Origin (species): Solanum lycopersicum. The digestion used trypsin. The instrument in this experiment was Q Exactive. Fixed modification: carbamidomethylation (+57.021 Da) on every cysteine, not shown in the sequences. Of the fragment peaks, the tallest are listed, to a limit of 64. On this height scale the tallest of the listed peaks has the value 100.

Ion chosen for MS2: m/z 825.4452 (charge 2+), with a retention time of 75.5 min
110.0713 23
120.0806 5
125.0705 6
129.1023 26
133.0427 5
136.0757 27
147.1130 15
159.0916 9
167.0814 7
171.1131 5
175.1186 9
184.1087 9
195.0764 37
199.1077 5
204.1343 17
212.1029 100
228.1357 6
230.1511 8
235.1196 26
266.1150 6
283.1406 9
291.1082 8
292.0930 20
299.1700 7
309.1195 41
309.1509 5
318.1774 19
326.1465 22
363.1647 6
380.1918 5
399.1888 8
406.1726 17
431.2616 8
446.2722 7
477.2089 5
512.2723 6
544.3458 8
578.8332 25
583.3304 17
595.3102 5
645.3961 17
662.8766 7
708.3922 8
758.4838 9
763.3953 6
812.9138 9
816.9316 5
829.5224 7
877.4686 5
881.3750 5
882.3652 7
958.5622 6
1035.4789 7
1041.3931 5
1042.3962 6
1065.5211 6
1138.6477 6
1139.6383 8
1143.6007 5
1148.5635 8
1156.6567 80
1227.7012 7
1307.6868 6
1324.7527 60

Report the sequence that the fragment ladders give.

The precursor at m/z 825.4452, charge 2+, has a neutral mass of 1648.876 Da.

y series, C-terminal residue first, counted from water plus a proton (19.018):
y1 147.1130: +128.0952 = K
y2 204.1343: +57.0213 = G
y3 318.1774: +114.0431 = N
y4 431.2616: +113.0842 = L/I
y5 544.3458: +113.0842 = L/I
y6 645.3961: +101.0503 = T
y7 758.4838: +113.0877 = L/I
y8 829.5224: +71.0386 = A
y9 958.5622: +129.0398 = E
y11 1156.6567: +198.0945 = a gap that could be P + T
y12 1227.7012: +71.0445 = A
y13 1324.7527: +97.0515 = P
From the final y ion to the whole peptide (MH+): 325.13 = an unread stretch

With a proton (1.007) as the starting point, the b ladder from the N-terminus reads:
b2 212.1029: +211.0956 = a gap that could be N + P
b3 326.1465: +114.0436 = N

From these steps alone: <gap 211.0956>NPA<gap 198.0945>EALTLLNGK. Mass does not tell L from I, so L stands for either.

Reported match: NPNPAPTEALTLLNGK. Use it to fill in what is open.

The gap of 211.0956 is NP, calculated 211.096.
The gap of 198.0945 is PT, calculated 198.100.
Calculated mass 1648.878 Da; observed 1648.876 Da.

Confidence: 99%
Identified fragments:
y(1)-H2O 129.10
y(1) 147.11
int. PT-CO 171.11
a(2) 184.11
b(2)-NH3 195.08
int. PT 199.11
y(2) 204.13
b(2) 212.10
int. LN 228.14
int. NPA 283.14
b(3)-NH3 309.12
y(3) 318.18
b(3) 326.15
int. PNPA 380.19
int. APTE 399.19
b(4)-NH3 406.17
y(4) 431.26
b(5)-NH3 477.21
int. PTEAL 512.27
y(5) 544.35
y(11)++ 578.83
y(6) 645.40
y(13)++ 662.88
y(7) 758.48
prec-NH3++ 816.93
y(8) 829.52
y(9) 958.56
y(11)-H2O 1138.65
y(11)-NH3 1139.64
y(11) 1156.66
y(12) 1227.70
y(13) 1324.75